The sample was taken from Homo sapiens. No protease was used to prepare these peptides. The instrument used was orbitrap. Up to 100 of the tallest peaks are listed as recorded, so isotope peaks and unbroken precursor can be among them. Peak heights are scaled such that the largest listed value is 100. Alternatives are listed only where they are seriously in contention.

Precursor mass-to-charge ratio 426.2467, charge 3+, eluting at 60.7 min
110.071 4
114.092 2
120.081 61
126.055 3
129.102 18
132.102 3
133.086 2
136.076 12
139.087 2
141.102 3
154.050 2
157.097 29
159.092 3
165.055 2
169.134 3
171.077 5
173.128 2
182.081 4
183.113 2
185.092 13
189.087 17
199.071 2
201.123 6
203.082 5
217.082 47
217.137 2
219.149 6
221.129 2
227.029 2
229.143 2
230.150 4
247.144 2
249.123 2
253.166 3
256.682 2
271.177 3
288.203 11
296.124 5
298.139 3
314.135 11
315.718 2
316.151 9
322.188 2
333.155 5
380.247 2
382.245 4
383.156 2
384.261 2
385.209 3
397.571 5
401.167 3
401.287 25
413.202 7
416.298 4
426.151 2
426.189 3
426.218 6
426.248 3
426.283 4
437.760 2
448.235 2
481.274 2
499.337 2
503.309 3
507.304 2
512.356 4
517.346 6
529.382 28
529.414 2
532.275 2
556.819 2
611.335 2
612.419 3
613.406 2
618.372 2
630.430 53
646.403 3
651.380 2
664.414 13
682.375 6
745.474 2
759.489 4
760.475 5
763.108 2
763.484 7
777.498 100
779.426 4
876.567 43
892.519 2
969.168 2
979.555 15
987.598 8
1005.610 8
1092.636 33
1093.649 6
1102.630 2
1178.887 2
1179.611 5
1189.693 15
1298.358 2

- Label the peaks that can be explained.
  114.092 y1-18; 120.081 Imm-F; 132.102 y1; 157.097 a2; 185.092 b2; 189.087 int SE-28; 199.071 int SE-18; 217.082 int SE; 219.149 int VF-28; 221.129 int FT-28; 230.150 int TK; 247.144 int VF; 249.123 int FT; 256.682 y4-17^2; 271.177 y2-17; 288.203 y2; 296.124 int PSE-18; 298.139 int SEV-18; 314.135 int PSE; 315.718 y5^2; 316.151 int SEV; 380.247 y6-18^2; 383.156 b4-18; 384.261 y3-17; 401.167 b4; 401.287 y3; 413.202 int PSEV; 426.248 parent^3; 499.337 int TKIR; 503.309 y8^2; 512.356 y4-17; 529.382 y4; 612.419 y5-18; 613.406 y5-17; 630.430 y5; 759.489 y6-18; 760.475 y6-17; 777.498 y6; 876.567 y7; 987.598 y8-18; 1005.610 y8; 1092.636 y9; 1189.693 y10

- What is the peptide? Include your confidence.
  SPSEVFTKIRL, almost certain, 99%

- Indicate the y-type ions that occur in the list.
  y1, y2, y3, y4, y5, y6, y7, y8, y9 and y10.

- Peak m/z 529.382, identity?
  Ion: y4. m/z: 529.382. Corresponds to the last 4 residues (KIRL), charge 1+.

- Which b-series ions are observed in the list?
  b2 and b4.

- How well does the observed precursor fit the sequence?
  The calculated value is m/z 426.2468, and the resulting error is -0.3 ppm.